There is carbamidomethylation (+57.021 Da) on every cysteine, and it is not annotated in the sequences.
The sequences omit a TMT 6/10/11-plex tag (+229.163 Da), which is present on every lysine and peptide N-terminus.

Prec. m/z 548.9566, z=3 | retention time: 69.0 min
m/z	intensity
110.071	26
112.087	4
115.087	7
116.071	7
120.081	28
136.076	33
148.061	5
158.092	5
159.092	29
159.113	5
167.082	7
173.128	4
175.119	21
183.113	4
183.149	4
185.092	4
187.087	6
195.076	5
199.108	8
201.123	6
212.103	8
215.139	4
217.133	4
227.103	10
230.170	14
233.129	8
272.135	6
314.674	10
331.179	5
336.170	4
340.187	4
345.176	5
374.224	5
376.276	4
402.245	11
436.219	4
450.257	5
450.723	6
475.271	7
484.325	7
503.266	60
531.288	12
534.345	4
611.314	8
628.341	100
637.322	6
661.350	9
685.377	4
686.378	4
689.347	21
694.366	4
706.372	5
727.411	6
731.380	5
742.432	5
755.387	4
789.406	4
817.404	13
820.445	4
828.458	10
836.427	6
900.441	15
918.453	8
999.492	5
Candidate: SGEWQTVPELNR
Match probability: 0.99
Other contenders: none
Modifications: only the fixed ones
Molecular formula: C69[13C]4H114N19[15N]O23
Precursor error: +0.6 ppm
Bonds covered: 9 of 11
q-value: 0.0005
Neutral mass: 1643.848 Da
Peak assignments:
110.071	26	n/a
112.087	4	Imm-R-NH3
115.087	7	n/a
116.071	7	n/a
120.081	28	n/a
136.076	33	n/a
148.061	5	n/a
158.092	5	y1-NH3
159.092	29	Imm-W
159.113	5	n/a
167.082	7	n/a
173.128	4	int(TV-CO)
175.119	21	y1
183.113	4	int(TV-H2O)
183.149	4	n/a
185.092	4	n/a
187.087	6	n/a
195.076	5	n/a
199.108	8	int(PE-CO)
201.123	6	int(TV)
212.103	8	n/a
215.139	4	n/a
217.133	4	n/a
227.103	10	int(PE)
230.170	14	cleaved tag
233.129	8	n/a
272.135	6	y2-NH3
314.674	10	y5++
331.179	5	n/a
336.170	4	n/a
340.187	4	int(PEL)
345.176	5	n/a
374.224	5	b2
376.276	4	n/a
402.245	11	y3
436.219	4	n/a
450.257	5	n/a
450.723	6	n/a
475.271	7	a3
484.325	7	n/a
503.266	60	b3
531.288	12	y4
534.345	4	n/a
611.314	8	y5-NH3
628.341	100	y5
637.322	6	n/a
661.350	9	a4
685.377	4	n/a
686.378	4	n/a
689.347	21	b4
694.366	4	n/a
706.372	5	n/a
727.411	6	y6
731.380	5	n/a
742.432	5	n/a
755.387	4	n/a
789.406	4	a5
817.404	13	b5
820.445	4	n/a
828.458	10	y7
836.427	6	n/a
900.441	15	b6-H2O
918.453	8	b6
999.492	5	n/a

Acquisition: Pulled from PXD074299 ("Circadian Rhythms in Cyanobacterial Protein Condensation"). Sample organism: Synechococcus elongatus PCC 7942 = FACHB-805. Recorded for this sample: strain: PCC 7942; time: dawn; extract: insoluble pellet fraction. Digest: trypsin. For these measurements the instrument was Orbitrap Fusion Lumos and fragmentation was done by HCD.